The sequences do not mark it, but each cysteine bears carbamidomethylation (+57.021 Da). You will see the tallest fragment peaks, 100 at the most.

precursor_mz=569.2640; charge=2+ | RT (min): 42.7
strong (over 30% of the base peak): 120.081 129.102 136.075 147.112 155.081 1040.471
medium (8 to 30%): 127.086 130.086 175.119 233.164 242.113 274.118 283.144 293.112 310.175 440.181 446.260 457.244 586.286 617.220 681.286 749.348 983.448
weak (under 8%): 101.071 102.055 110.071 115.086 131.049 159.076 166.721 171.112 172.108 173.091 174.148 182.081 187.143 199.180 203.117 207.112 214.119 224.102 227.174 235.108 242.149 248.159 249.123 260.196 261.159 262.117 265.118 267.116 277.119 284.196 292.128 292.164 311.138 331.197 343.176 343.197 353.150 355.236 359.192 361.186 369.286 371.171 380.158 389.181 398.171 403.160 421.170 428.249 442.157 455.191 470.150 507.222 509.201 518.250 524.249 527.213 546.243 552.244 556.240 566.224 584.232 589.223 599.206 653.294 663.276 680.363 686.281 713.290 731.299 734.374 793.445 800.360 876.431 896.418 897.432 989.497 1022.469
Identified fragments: y1+ +K (147.11), y2+ +Y (310.18), y3+ +F (457.24), y4+ +E (586.29), y5+ +Y (749.35), y6+ +F (896.42), y7+ +S (983.45), y8+ +G (1040.47), b2+ +PG (155.08), b3+ +S (242.11), b4+ +F (389.18), b5+ +Y (552.24), b6+ +E (681.29), y1-H2O+ (129.10), y1-NH3+ (130.09), y2-H2O+ (292.16), b3-H2O+ (224.10), b4-H2O+ (371.17), b6-H2O+ (663.28), a2+ (127.09), a3+ (214.12), a4+ (361.19), a5+ (524.25), a6+ (653.29), internal SF-CO (207.11), internal SF (235.11), internal EF-CO (249.12), internal YE-CO (265.12), internal GSF-H2O (274.12), internal EF (277.12), internal FY-CO (283.14), internal GSF (292.13), internal YE (293.11), internal FY (311.14), internal SFY-H2O (380.16), internal SFY (398.17), internal FYE (440.18), internal GSFY (455.19), internal SFYE (527.21), immonium E (102.06), immonium F (120.08), immonium Y (136.08)
Potential peptides:
* PGSFYEFYK, probability 99%
Modifications: none | Chemical formula: C57H72N10O15 | Precursor error: -3.9 ppm | Bonds covered: 8 of 8 | Protein: Epoxide hydrolase 1 (EPHX1, P07099) | Species: Homo sapiens

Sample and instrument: Sample from Homo sapiens. Conditions of this sample: clinical group: histologically normal; time: adult; material: liver; extract: basic reversed-phase peptide fractionation; method: basic reversed-phase fractionation, LTQ Orbitrap Velos; fraction: 15. Acquired with HCD fragmentation.